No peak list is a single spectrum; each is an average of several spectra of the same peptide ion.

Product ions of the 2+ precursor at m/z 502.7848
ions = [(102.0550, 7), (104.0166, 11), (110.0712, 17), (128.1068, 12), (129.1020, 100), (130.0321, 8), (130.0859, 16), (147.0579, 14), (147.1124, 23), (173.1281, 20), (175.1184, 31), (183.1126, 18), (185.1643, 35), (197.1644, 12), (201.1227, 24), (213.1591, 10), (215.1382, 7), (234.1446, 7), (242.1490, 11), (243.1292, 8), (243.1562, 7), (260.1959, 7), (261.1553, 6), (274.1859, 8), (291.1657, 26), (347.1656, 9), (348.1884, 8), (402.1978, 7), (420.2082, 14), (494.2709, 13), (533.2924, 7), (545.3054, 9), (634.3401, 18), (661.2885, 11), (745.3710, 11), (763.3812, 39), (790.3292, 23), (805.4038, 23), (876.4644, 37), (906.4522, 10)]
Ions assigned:
ion	m/z
y1 +K	147.1124
y2 +S	234.1446
y3 +G	291.1657
y4 +E	420.2082
y5 +I	533.2924
y6 +T	634.3401
y7 +E	763.3812
y8 +L	876.4644
y1-H2O	129.1020
y1-NH3	130.0859
y4-H2O	402.1978
y7-H2O	745.3710
p-NH3^2	494.2709
E immonium	102.0550
Sequence: KLETIEGSK, probability 0.80 or KLETLEGSK, probability 0.20

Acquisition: Sample from Escherichia coli. Which fragmentation method? HCD.